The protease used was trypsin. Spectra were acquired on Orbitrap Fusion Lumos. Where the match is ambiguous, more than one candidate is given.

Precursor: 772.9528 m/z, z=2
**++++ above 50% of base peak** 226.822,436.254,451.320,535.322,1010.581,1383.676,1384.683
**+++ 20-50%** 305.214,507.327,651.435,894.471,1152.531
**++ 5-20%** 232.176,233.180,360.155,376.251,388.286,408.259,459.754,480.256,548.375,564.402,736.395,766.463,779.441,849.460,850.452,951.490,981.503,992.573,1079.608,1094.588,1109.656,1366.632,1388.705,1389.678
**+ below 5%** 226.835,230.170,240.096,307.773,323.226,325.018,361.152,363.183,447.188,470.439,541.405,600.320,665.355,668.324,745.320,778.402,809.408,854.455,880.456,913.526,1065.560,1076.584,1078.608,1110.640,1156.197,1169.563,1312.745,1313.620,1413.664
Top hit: (+304.21)-MVPFDSIK(+304.21) - very high
PTMs: a TMTpro tag on the N-terminus and a TMTpro tag on K8 | Molecular formula: C59[13C]14H119N11[15N]4O18S | Explained intensity: 56% | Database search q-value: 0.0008 | Observed mass: 1543.891 Da
Peaks accounted for: whole tag = 305.214; internal-PFD = 360.155; a1 = 408.259; b1 = 436.254; internal-PFDS = 447.188; y1 = 451.320; a2 = 507.327; b2 = 535.322; y2 = 564.402; y3 = 651.435; y4 = 766.463; b4 = 779.441; b5 = 894.471; y5 = 913.526; b6 = 981.503; y6-18 = 992.573; y6 = 1010.581; b7-18 = 1076.584; b7 = 1094.588; y7 = 1109.656